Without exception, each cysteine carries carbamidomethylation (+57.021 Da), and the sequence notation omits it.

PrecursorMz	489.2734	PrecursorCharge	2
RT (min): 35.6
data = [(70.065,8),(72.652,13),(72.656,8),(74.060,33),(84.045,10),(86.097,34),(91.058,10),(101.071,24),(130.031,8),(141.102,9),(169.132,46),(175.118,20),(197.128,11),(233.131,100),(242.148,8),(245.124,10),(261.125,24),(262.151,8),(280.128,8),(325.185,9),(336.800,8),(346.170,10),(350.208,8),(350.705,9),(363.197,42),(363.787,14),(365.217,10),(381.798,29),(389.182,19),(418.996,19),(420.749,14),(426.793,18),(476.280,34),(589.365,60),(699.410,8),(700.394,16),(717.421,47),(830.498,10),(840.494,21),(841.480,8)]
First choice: M[Oxidation]LQLITSR, probability 0.99
Elemental formula: C41H76N12O13S
Theoretical neutral mass: 976.5376 Da
Precursor error: -5.4 ppm
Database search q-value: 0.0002
Protein's organism: Nitrospira moscoviensis
Neutral mass: 976.532 Da
Stretches of unproven order: none
Peaks accounted for: immonium T = 74.060; immonium Q-NH3 = 84.045; immonium L/I = 86.097; immonium Q = 101.071; y1 = 175.118; b2-CH4SO = 197.128; a2 = 233.131; int. LQ = 242.148; y2-NH3 = 245.124; b2 = 261.125; y2 = 262.151; b3-CH4SO = 325.185; y3-NH3 = 346.170; y6-H2O²⁺ = 350.208; y6-NH3²⁺ = 350.705; y3 = 363.197; b3 = 389.182; y4 = 476.280; y5 = 589.365; y6-H2O = 699.410; y6-NH3 = 700.394; y6 = 717.421; y7 = 830.498

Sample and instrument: Organism(s): Nitrospira moscoviensis. The sample: run type: fraction series; strain: M-1; genome: NZ_CP011801.1; material: cells; medium: NOB mineral salts medium with nitrite; setting: membrane bioreactor, steady state; extract: soluble protein fraction, high pH reversed-phase fractionated; fraction: high pH fraction 7. The protease here was trypsin. Source instrument: Q Exactive.